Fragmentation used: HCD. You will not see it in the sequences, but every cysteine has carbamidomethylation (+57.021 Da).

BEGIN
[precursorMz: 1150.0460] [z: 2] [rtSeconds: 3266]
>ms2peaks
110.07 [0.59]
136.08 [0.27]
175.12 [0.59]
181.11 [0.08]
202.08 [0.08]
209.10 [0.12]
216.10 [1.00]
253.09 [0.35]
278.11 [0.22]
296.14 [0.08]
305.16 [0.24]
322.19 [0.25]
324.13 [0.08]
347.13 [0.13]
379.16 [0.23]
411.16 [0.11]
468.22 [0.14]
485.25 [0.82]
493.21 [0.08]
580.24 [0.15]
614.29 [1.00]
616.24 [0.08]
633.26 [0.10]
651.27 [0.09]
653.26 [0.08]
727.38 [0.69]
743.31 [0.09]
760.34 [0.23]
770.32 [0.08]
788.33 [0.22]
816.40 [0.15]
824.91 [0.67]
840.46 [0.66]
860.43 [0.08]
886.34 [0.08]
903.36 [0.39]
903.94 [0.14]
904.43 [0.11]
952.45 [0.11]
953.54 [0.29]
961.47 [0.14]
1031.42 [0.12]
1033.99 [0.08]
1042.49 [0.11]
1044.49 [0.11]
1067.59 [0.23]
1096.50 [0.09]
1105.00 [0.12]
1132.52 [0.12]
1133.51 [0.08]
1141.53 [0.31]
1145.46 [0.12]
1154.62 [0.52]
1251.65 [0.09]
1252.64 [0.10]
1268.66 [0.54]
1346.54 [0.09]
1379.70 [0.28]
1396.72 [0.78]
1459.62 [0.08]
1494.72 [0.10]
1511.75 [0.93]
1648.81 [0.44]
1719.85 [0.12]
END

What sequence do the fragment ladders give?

The precursor, m/z 1150.0460 with charge state 2+, has neutral mass 2298.077 Da.

In the y series, reading runs from the C-terminus and begins at water plus a proton (19.018):
y1 175.12: +156.10 = R
y2 322.19: +147.07 = F
y3 485.25: +163.06 = Y
y4 614.29: +129.04 = E
y5 727.38: +113.09 = L/I
y6 840.46: +113.08 = L/I
y7 953.54: +113.08 = L/I
y8 1067.59: +114.05 = N
y9 1154.62: +87.03 = S
y10 1268.66: +114.04 = N
y11 1396.72: +128.06 = Q
y12 1511.75: +115.03 = D
y13 1648.81: +137.06 = H
y14 1719.85: +71.04 = A
Difference between MH+ and the last y ion: 579.23 = an open gap

The b series is read from the N-terminus and starts from a proton (1.007):
b2 216.10: +215.09 = possibly N + T, or Q + S (order not shown)
b3 379.16: +163.06 = Y
b4 493.21: +114.05 = N
b5 580.24: +87.03 = S
b6 651.27: +71.03 = A
b7 788.33: +137.06 = H
b8 903.36: +115.03 = D
b9 1031.42: +128.06 = Q
b10 1145.46: +114.04 = N
b12 1346.54: +201.08 = possibly N + S (order not shown)
b13 1459.62: +113.08 = L/I

That gives {215.09}YNSAHDQNSNLLLEYFR; these steps do not settle the rest. Each L may be isoleucine.

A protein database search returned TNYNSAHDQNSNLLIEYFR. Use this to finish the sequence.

Gap 215.09 -> TN (215.091)
The whole peptide comes to 2298.067 Da, against 2298.077 measured.

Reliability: confident, 99%
Ions assigned:
ion	m/z
y1	175.12
y2	322.19
y3	485.25
y4	614.29
y5	727.38
y6	840.46
y7	953.54
y8	1067.59
y9	1154.62
y10	1268.66
y11	1396.72
y12	1511.75
y13	1648.81
y13++	824.91
y14	1719.85
y14++	860.43
y15++	903.94
y17++	1042.49
b2	216.10
b3	379.16
b4	493.21
b5	580.24
b6	651.27
b7	788.33
b8	903.36
b9	1031.42
b10	1145.46
b12	1346.54
b13	1459.62
y2-NH3	305.16
y3-NH3	468.22
y10-NH3	1251.65
y11-NH3	1379.70
y12-NH3	1494.72
y13-NH3++	816.40
y16-NH3++	952.45
y17-NH3++	1033.99
b6-H2O	633.26
b7-H2O	770.32
b8-NH3	886.34
a7	760.34
p-NH3++	1141.53
int AH-CO	181.11
int NS	202.08
int AH	209.10
int HD	253.09
int NY	278.11
int SAH	296.14
int AHD	324.13
int SAHD	411.16
immonium H	110.07
immonium Y	136.08
y10-NH3 M+1	1252.64